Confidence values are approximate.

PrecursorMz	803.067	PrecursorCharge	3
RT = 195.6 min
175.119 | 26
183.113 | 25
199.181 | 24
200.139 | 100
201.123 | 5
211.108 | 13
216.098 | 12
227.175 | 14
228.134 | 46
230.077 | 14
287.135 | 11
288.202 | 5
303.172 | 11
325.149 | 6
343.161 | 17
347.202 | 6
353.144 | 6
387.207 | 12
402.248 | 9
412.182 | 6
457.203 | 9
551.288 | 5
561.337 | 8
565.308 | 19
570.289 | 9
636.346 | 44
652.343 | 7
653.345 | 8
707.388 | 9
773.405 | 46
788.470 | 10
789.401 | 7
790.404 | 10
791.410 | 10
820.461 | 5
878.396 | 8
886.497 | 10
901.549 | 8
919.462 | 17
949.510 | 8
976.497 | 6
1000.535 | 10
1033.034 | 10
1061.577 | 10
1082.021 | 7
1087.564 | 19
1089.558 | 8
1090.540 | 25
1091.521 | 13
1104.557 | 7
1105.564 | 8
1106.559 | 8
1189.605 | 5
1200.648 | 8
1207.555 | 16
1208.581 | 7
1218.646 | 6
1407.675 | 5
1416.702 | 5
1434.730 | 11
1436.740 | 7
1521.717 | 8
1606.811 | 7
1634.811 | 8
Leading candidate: no confident match
Precursor neutral mass: 2406.179 Da

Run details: The material is from Taeniopygia guttata. Experimental condition: run type: fraction series; extract: RIPA buffer protein extract, SDS-PAGE in-gel tryptic digest. Cleavage enzyme: trypsin. Mass spectrometer Q Exactive, fragmentation HCD.